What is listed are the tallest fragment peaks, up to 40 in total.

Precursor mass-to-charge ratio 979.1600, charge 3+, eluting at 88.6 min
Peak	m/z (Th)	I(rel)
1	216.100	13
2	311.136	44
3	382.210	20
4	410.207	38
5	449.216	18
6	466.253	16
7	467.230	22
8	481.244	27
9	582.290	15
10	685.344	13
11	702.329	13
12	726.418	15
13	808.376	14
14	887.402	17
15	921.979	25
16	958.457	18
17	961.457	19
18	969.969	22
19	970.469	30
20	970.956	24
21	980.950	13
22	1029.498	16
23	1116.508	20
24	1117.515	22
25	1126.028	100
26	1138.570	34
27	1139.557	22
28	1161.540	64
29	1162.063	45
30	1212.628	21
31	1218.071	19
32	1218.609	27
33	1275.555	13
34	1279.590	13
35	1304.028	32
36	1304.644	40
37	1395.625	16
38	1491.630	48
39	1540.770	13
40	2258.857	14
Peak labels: 466.253 is y4; 726.418 is y6; 970.469 is y8; 1138.570 is y10; 1395.625 is y12; 1126.028 is y20 2+; 1161.540 is y21 2+; 216.100 is b3; 685.344 is b8; 1540.770 is b16; 1162.063 is b23 2+; 1117.515 is y20-NH3 2+
Rank 1: GSALGDLAPSRPPSFSPC[Carbamidomethyl]PAEDLFPGHR 0.90
PTMs: carbamidomethylation on C18 | Formula: C129H195N37O40S | Monoisotopic mass: 2934.4083 Da | Explained intensity: 38% | Precursor neutral mass: 2934.458 Da | Residues whose order the peaks leave open: G1-A3, L4-L7, P9-S16, P17-C18, P19-A20, E21-D22, P25-R28

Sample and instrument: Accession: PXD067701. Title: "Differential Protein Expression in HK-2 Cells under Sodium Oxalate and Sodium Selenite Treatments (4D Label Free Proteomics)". In terms of species, the sample is from Homo sapiens. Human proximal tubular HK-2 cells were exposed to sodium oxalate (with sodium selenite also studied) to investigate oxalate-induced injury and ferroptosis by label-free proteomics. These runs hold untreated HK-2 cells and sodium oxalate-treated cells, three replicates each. Recorded for this sample: strain: HK-2; material: cells. The digest was prepared with trypsin. Instrument: Q Exactive, HCD.